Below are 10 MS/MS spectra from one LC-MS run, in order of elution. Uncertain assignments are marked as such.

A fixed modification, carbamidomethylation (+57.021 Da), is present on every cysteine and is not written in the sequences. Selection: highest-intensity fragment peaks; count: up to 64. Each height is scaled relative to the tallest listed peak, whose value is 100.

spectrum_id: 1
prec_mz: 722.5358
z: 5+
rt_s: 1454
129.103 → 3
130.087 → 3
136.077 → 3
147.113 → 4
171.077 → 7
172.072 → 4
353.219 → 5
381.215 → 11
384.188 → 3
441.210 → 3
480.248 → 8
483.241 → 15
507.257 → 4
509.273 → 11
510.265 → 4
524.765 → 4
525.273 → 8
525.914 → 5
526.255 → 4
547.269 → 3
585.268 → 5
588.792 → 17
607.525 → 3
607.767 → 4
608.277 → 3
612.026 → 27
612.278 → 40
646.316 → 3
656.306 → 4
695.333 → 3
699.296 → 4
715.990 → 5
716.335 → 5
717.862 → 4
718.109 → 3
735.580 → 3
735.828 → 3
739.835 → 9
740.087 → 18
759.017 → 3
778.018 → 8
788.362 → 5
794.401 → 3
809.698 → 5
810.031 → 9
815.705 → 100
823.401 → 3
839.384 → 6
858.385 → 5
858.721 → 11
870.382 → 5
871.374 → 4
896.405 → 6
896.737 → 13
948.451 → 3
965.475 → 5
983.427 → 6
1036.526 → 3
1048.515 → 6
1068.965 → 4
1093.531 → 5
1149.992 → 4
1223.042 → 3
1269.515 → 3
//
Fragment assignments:
ion	m/z
y1	147.113
y4	480.248
y10	1048.515
y10^2	524.765
y12^2	588.792
y13^2	646.316
y16^2	788.362
y16^3	525.914
y22^3	715.990
y23^3	759.017
y24^3	778.018
y25^2	1223.042
y25^3	815.705
y26^3	839.384
y27^3	858.385
y28^3	896.405
b6	509.273
b10	823.401
b12	1036.526
b13	1093.531
y1-H2O	129.103
y1-NH3	130.087
int(P(+15.99)G)	171.077
int(NG)	172.072
int(P(+15.99)GPI)	381.215
int(P(+15.99)GVN)	384.188
int(P(+15.99)GVNG)	441.210
imm. Y	136.077
y27^3 isotope	858.721
y28^3 isotope	896.737
Top candidate: GAP(+15.99)GPIGSP(+15.99)GVNGAP(+15.99)GEAGRDGNP(+15.99)GNDGAP(+15.99)GRNGAP(+15.99)GYK, probability 30%; or anything else, probability 70%

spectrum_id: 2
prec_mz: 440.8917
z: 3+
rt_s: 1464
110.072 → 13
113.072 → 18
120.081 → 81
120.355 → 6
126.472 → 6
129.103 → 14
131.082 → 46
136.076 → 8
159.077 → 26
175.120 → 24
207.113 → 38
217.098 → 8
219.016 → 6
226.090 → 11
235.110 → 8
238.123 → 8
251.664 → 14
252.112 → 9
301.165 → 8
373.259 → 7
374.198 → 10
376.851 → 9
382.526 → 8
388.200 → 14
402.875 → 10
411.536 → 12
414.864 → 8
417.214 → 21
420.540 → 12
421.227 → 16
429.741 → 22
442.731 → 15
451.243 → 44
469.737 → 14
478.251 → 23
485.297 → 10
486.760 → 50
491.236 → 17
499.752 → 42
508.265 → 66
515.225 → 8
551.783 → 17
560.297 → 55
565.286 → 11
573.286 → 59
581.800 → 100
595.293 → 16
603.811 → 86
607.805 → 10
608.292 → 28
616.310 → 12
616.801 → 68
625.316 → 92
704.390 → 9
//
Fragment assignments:
ion	m/z
y1	175.120
y3^2	251.664
y6^2	451.243
y7^2	508.265
y8^2	581.800
y8^3	388.200
y9^2	625.316
y9^3	417.214
b2	159.077
y3-NH3	485.297
y5-NH3^2	374.198
y6-NH3^2	442.731
y7-NH3^2	499.752
y8-NH3^2	573.286
y9-H2O^2	616.310
y9-NH3^2	616.801
a2	131.082
int(SF-CO)	207.113
int(SF-H2O)	217.098
int(SF)	235.110
int(NH)	252.112
imm. H	110.072
imm. F	120.081
Top candidate: ASFNHFDRK(+43.01)R, probability 90%
Modifications: carbamylation on K9 | Theoretical neutral mass: 1319.6483 Da | Cleavages seen: 6 of 9 | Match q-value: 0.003

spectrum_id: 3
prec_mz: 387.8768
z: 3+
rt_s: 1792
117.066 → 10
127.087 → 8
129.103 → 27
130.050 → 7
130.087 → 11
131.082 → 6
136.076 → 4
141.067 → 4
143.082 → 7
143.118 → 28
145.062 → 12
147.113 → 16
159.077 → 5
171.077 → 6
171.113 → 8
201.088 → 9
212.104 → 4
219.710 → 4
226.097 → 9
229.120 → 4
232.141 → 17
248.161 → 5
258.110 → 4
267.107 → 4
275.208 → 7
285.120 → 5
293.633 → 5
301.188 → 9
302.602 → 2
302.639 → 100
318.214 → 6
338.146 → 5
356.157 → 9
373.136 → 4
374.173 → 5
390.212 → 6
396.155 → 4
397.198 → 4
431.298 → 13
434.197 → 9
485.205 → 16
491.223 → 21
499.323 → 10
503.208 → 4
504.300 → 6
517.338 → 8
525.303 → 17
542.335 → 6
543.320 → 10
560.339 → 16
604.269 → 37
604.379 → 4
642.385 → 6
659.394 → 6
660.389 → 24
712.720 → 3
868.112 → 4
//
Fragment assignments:
ion	m/z
y1	147.113
y2	318.214
y3	431.298
y4	560.339
b2	145.062
b5	374.173
b6	503.208
y1-H2O	129.103
y1-NH3	130.087
y2-NH3	301.188
y4-H2O	542.335
y4-NH3	543.320
y5-NH3	642.385
b4-H2O	285.120
b5-H2O	356.157
b6-H2O	485.205
a2	117.066
Top candidate: GSGTAEVELK(+43.01)K, probability 90%
Modifications: carbamylation on K10 | Theoretical neutral mass: 1160.6037 Da | Cleavages seen: 7 of 10 | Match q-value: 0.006

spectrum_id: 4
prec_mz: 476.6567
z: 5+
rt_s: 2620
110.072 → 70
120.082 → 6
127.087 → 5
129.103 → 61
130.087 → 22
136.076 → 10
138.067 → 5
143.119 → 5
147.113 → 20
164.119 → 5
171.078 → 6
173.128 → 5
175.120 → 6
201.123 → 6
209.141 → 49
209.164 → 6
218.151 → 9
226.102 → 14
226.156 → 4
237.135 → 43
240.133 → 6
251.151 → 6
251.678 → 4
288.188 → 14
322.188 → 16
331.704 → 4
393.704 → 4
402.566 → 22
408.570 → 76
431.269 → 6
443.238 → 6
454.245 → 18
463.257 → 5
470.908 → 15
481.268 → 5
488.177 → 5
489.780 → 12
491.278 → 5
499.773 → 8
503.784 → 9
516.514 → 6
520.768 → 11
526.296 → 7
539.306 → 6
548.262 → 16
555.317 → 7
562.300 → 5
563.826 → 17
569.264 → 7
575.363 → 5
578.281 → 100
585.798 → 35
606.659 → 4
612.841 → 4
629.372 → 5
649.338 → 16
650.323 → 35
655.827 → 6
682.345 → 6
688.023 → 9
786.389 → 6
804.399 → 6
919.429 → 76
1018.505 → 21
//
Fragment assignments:
ion	m/z
y1	147.113
y2	218.151
y4	431.269
y5	562.300
y6	649.338
y7	786.389
y7^2	393.704
y8^2	443.238
y9^2	499.773
y10^2	563.826
y11^3	408.570
b2	237.135
b8^2	463.257
b9^2	520.768
b10^2	578.281
b18^3	688.023
y1-H2O	129.103
y1-NH3	130.087
y2-NH3	201.123
y10-NH3^2	555.317
b8-H2O^2	454.245
b12-NH3^2	682.345
a2	209.141
int(PK)	226.156
imm. H	110.072
imm. F	120.082
Top candidate: HVGFRSLQDDPKLVHSMNVAK via the M+1 peak, probability 99%
Modifications: none | Theoretical neutral mass: 2377.2325 Da | Cleavages seen: 14 of 20 | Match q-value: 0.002

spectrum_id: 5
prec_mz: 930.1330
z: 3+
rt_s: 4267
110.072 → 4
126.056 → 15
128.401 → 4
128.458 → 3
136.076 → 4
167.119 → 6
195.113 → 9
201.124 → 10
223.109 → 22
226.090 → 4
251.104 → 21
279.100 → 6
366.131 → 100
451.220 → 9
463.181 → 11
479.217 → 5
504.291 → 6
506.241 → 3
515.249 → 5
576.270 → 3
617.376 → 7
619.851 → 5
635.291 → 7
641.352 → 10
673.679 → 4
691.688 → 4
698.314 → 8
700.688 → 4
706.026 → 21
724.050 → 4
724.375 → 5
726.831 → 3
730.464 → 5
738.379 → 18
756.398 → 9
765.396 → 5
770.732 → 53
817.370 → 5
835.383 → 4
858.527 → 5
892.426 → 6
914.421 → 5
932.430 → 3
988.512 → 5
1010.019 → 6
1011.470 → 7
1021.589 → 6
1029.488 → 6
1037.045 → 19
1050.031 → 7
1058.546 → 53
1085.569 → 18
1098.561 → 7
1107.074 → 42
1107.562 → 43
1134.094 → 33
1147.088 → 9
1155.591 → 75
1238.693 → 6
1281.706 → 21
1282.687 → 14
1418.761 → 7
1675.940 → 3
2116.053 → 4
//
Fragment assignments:
ion	m/z
y4	504.291
y5	617.376
y6	730.464
y7	858.527
y8	1021.589
y10	1281.706
y10^2	641.352
y11	1418.761
y16^2	1010.019
y17	2116.053
y17^2	1058.546
y18^2	1107.074
y19^2	1155.591
b2	251.104
b3	366.131
b4	479.217
b5	576.270
y17-NH3^2	1050.031
y18-NH3^2	1098.561
y19-NH3^2	1147.088
a2	223.109
a4	451.220
int(PP-CO)	167.119
int(PP)	195.113
int(IS)	201.124
int(YD)	279.100
int(PPPPMD)	635.291
imm. H	110.072
imm. Y	136.076
Top candidate: SYDIPPPPMDEKHPYYQIISK(+43.01)AR, probability 45%; or anything else, probability 55%

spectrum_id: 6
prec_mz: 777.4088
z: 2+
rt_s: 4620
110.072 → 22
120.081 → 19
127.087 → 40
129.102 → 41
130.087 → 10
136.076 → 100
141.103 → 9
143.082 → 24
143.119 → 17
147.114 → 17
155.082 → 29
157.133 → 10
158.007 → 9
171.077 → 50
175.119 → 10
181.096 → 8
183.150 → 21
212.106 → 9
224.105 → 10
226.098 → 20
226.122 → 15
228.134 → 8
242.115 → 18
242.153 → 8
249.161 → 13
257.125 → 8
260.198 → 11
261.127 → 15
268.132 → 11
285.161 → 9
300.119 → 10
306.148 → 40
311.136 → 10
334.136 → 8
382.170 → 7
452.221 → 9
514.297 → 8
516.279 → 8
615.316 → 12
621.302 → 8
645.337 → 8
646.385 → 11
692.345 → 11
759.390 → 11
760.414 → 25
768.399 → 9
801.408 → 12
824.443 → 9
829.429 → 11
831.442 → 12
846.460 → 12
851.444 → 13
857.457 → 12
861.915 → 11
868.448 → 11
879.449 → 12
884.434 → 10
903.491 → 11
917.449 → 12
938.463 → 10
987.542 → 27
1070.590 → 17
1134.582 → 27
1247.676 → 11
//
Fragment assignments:
ion	m/z
y1	147.114
y2	260.198
y6	646.385
y7	760.414
y9	987.542
y10	1134.582
y11	1247.676
b2	143.082
b3	306.148
y1-H2O	129.102
y1-NH3	130.087
y10-CH4SO	1070.590
precursor-NH3^2	768.399
imm. Y	136.076
Top candidate: AAYLM(+15.99)NLNSADLLK via the M+1 peak, probability 99%
Modifications: oxidation on M5 | Theoretical neutral mass: 1551.7967 Da | Cleavages seen: 8 of 13 | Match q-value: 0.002

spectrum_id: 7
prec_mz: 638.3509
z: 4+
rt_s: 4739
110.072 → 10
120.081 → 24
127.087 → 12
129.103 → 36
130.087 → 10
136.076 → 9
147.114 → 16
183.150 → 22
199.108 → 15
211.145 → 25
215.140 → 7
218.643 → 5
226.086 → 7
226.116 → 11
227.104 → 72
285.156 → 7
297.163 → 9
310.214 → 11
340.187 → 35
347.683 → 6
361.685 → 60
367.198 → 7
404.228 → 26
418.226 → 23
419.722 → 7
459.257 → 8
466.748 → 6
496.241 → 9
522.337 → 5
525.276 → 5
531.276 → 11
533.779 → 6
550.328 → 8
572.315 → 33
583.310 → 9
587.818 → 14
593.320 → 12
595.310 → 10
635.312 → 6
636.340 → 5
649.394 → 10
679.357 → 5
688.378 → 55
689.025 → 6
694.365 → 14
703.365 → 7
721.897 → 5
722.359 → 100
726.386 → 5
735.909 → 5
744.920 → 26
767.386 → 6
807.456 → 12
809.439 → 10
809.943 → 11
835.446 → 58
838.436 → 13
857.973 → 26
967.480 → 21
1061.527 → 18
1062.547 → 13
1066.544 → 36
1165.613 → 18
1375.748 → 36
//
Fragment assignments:
ion	m/z
y1	147.114
y3	367.198
y4	496.241
y5	595.310
y7	838.436
y7^2	419.722
y8	967.480
y9	1066.544
y9^2	533.779
y10	1165.613
y10^2	583.310
y12	1375.748
y12^2	688.378
y12^3	459.257
y13^2	744.920
y14^2	809.439
y15^2	857.973
y15^3	572.315
b5	593.320
b5^2	297.163
b6	722.359
b6^2	361.685
b7	835.446
b7^2	418.226
b8^2	466.748
b9	1061.527
b9^2	531.276
b10^2	587.818
b11^2	636.340
y1-H2O	129.103
y1-NH3	130.087
y13-H2O^2	735.909
a6	694.365
int(IP-CO)	183.150
int(PE-CO)	199.108
int(IP)	211.145
int(PE)	227.104
int(PLV)	310.214
int(EIP)	340.187
int(PELPL)	550.328
int(PELPLV)	649.394
imm. H	110.072
imm. Y	136.076
y14^2 isotope	809.943
Top candidate: GHRIEEIPELPLVVEDKVEGYK via the M+1 peak, probability 99%
Modifications: none | Theoretical neutral mass: 2548.3537 Da | Cleavages seen: 15 of 21 | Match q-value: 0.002

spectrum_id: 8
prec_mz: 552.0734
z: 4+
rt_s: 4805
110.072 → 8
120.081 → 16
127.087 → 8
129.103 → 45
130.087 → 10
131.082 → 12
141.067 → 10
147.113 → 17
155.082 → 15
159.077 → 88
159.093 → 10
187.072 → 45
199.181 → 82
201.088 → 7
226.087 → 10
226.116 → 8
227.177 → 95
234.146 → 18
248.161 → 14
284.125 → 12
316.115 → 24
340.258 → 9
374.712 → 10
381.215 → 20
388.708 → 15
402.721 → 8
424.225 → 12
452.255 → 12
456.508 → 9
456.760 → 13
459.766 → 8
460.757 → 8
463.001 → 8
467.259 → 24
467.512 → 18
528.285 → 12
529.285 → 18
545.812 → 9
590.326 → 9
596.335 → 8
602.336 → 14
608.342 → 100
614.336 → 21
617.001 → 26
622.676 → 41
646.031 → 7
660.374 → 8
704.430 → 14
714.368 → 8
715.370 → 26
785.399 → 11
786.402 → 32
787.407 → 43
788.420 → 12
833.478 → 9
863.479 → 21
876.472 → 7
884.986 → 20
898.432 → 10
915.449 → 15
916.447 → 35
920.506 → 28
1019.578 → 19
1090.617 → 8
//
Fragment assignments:
ion	m/z
y1	147.113
y2	248.161
y7	704.430
y8	833.478
y9	920.506
y9^2	460.757
y10	1019.578
y11	1090.617
y11^2	545.812
y12^2	614.336
y17^2	884.986
y17^3	590.326
y18^3	622.676
y18^4	467.259
y19^3	660.374
b2	227.177
b3	340.258
y1-H2O	129.103
y1-NH3	130.087
y17-NH3^2	876.472
a2	199.181
int(PGE)	284.125
imm. H	110.072
y18^4 isotope	467.512
Top candidate: LLLPGELAK(+43.01)HAVSEGTKAVTK, probability 80%; or anything else, probability 20%

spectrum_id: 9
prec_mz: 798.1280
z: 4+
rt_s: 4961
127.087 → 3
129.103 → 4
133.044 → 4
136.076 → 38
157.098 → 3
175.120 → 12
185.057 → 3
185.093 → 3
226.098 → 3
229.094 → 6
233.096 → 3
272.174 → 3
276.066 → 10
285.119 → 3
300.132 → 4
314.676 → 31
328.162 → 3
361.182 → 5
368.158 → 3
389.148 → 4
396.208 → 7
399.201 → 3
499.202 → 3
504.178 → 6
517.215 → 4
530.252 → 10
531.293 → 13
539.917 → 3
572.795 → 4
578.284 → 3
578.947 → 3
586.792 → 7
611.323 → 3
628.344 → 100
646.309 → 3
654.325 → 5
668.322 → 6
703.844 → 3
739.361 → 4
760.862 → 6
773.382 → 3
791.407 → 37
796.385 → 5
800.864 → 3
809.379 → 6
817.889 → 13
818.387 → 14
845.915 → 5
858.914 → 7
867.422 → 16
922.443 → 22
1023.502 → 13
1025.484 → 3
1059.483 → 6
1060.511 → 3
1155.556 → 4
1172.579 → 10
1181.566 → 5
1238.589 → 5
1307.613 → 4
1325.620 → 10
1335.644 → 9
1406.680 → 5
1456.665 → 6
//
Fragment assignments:
ion	m/z
y1	175.120
y3	361.182
y5	531.293
y6	628.344
y6^2	314.676
y7	791.407
y7^2	396.208
y8	922.443
y9	1023.502
y11	1181.566
y12	1238.589
y13	1325.620
y14	1456.665
b2	276.066
b3	389.148
b4	504.178
b8^2	530.252
b9	1172.579
b9^2	586.792
b10	1335.644
b10^2	668.322
b11	1406.680
b11^2	703.844
b12^2	760.862
b13^2	817.889
b14^2	867.422
y6-NH3	611.323
y13-H2O	1307.613
b9-NH3	1155.556
b9-NH3^2	578.284
b13-NH3^2	809.379
b14-NH3^2	858.914
a1	133.044
int(NN)	229.094
int(TM)	233.096
int(ANN)	300.132
int(NNV)	328.162
int(ANNV)	399.201
imm. Y	136.076
b13^2 isotope	818.387
Top candidate: CDIDIRK(+43.01)DLYANNVMSGGTTMYPGIADR, probability 80%; or anything else, probability 20%

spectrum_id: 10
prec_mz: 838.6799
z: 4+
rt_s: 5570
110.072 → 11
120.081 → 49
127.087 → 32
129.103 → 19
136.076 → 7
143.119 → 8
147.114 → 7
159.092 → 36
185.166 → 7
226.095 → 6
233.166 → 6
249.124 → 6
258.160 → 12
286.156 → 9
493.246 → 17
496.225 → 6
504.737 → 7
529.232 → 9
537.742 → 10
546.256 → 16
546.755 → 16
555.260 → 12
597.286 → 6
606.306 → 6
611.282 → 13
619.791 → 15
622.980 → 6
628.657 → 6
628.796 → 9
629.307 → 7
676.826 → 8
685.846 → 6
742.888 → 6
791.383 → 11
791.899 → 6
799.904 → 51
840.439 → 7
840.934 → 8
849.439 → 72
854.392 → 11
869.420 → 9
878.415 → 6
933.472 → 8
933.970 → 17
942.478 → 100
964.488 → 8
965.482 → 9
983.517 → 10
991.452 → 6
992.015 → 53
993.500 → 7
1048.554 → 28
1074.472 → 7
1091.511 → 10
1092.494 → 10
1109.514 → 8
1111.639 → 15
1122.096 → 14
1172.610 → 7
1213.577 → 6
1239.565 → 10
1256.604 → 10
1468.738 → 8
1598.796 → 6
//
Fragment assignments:
ion	m/z
y1	147.114
y4	493.246
y9	1111.639
y12^2	742.888
y13	1598.796
y13^2	799.904
y14^2	849.439
y15^2	942.478
y15^3	628.657
y16^2	992.015
y17^2	1048.554
y18^2	1122.096
y19^2	1172.610
b8^2	504.737
b9	1109.514
b9^2	555.260
b10^2	628.796
b12	1468.738
y1-H2O	129.103
y13-NH3^2	791.383
y14-H2O^2	840.439
y14-NH3^2	840.934
y15-H2O^2	933.472
y15-NH3^2	933.970
b8-NH3	991.452
b8-NH3^2	496.225
b9-H2O	1091.511
b9-NH3	1092.494
b9-H2O^2	546.256
b9-NH3^2	546.755
b10-NH3	1239.565
b10-H2O^2	619.791
b11-NH3^2	676.826
a2	143.119
int(TF)	249.124
int(VW-CO)	258.160
int(VW)	286.156
imm. H	110.072
imm. F	120.081
imm. W	159.092
Top candidate: GIWHNDNK(+43.01)TFLVWVNEEDHLRVISMQK, probability 40%; or anything else, probability 60%

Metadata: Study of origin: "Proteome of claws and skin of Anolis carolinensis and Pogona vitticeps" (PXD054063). The study covers Anolis carolinensis and Pogona vitticeps. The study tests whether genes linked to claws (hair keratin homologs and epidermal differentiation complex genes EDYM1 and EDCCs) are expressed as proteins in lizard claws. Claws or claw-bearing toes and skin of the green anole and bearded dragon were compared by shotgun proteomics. Tissue lysed in urea/thiourea/CHAPSO/DTT at 70 °C, homogenized, reduced, alkylated, SP3 bead cleanup, trypsin/LysC digestion, SPE; nano-LC Ultimate 3000 with Orbitrap Exploris 480 and FAIMS. Sample conditions: material: back skin. Digestion was done with trypsin. The fragmentation method was HCD, and the measurements were made on Orbitrap Exploris 480.